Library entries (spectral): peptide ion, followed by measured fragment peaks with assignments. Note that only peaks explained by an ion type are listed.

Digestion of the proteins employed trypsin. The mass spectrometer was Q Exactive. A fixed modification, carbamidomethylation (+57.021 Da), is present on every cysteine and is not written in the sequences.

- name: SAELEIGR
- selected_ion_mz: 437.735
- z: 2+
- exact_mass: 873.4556
                   MZ    Relative intensity                 label
-----------------------------------------------------------------
              158.092                    12                y1-NH3
              159.076                    77                    b2
              173.092                    10        internal AE-CO
              175.119                    23                    y1
              201.087                    14           internal AE
              215.113                    13                y2-NH3
              215.139                    20        internal EL-CO
              225.123                    11       internal EL-H2O
              232.140                    41                    y2
              243.133                    20           internal EL
              260.122                     2                    a3
              288.118                    38                    b3
              328.197                    10                y3-NH3
              345.223                    68                    y3
              354.167                     8      internal ELE-H2O
              372.176                     4          internal ELE
              456.255                    17                y4-H2O
              474.266                    81                    y4
              587.348                   100                    y5
              698.381                    27                y6-H2O
              716.391                    90                    y6
              787.425                     8                    y7
//
Assignment confidence: near certain